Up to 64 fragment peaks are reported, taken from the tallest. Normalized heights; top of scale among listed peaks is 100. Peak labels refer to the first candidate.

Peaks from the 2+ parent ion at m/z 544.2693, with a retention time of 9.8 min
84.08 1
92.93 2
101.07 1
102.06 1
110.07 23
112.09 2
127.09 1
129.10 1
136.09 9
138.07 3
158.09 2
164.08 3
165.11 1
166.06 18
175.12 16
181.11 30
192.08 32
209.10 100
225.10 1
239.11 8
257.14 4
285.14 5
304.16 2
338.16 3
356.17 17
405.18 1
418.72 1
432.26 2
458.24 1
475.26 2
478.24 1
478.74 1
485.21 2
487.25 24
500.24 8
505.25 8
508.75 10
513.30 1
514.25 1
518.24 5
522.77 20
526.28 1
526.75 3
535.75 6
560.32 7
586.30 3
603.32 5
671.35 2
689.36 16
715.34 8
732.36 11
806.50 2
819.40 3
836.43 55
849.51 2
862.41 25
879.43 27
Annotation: imm(Q) (101.07), imm(E) (102.06), imm(H) (110.07), imm(R-NH3) (112.09), y1-NH3 (158.09), y1 (175.12), a2 (181.11), b2 (209.10), int. HF-CO (257.14), int. HF (285.14), y2 (304.16), b3-H2O (338.16), b3 (356.17), int. FEQ (405.18), y3-NH3 (458.24), y3 (475.26), b4 (485.21), y7-NH3^2+ (500.24), y7^2+ (508.75), prec-NH3^2+ (535.75), y4-NH3 (586.30), y4 (603.32), y5-NH3 (715.34), y5 (732.36), y6-NH3 (862.41), y6 (879.43)
Interpretation: AHFEQK[Carbamyl]ER
Confidence: 90%
Molecular formula: C46H70N16O15
Monoisotopic mass: 1086.5207 Da
Source protein: Galactose-1-phosphate uridylyltransferase (galT, A0A0S4KP82)
Residues: 189-196
Neutral mass: 1086.524 Da
Residues the ladder does not order: none

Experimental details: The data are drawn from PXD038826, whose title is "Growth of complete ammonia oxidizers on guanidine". Sample from Candidatus Nitrospira inopinata. Peptides were produced with trypsin as the protease. The instrument was Q Exactive HF, and the fragmentation method was HCD.